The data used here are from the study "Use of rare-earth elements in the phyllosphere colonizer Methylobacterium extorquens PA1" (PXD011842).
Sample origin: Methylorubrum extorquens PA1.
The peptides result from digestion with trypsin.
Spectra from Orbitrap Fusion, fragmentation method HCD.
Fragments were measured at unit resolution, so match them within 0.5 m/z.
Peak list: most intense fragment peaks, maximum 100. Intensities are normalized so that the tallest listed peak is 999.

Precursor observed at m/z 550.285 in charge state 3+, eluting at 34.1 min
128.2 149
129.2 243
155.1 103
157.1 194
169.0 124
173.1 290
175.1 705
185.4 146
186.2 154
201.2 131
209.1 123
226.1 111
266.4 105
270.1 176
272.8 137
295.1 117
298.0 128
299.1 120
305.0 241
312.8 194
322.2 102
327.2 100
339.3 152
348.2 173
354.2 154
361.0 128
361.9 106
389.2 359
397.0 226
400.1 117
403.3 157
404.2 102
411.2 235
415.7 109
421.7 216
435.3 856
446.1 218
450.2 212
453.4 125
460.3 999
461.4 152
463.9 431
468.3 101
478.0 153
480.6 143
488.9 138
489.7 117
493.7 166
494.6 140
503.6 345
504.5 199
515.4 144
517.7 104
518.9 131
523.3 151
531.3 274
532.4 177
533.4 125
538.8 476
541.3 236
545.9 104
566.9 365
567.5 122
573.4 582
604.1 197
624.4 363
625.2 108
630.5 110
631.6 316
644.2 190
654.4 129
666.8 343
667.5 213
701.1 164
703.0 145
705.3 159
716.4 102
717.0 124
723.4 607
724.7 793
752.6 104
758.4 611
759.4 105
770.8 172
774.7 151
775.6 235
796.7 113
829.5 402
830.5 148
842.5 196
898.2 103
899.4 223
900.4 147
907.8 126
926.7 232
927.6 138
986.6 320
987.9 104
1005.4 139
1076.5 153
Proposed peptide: TADAHQVPAGGALAVDR, 0.99
Modified residues: none | Molecular formula: C69H113N23O24 | Share of listed intensity explained: 35% | Bond coverage: 11 of 16 | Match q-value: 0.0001 | From protein: Methylenetetrahydrofolate--tRNA-(uracil-5-)-methyltransferase TrmFO (trmFO, A9VXT4) | Precursor neutral mass: 1647.833 Da
Assigned peaks:
b2-H2O 155.1
y1-H2O 157.1
b2 173.1
y1 175.1
b6²⁺ 312.8
y3 389.2
y4 460.3
y4 M+1 461.4
y10²⁺ 463.9
b11²⁺ 503.6
b12²⁺ 538.8
y5 573.4
b6 624.4
b6 M+1 625.2
b7 723.4
y8 758.4
y8 M+1 759.4
y16²⁺ 774.7
y9 829.5
y9 M+1 830.5
b11 1005.4
b12 1076.5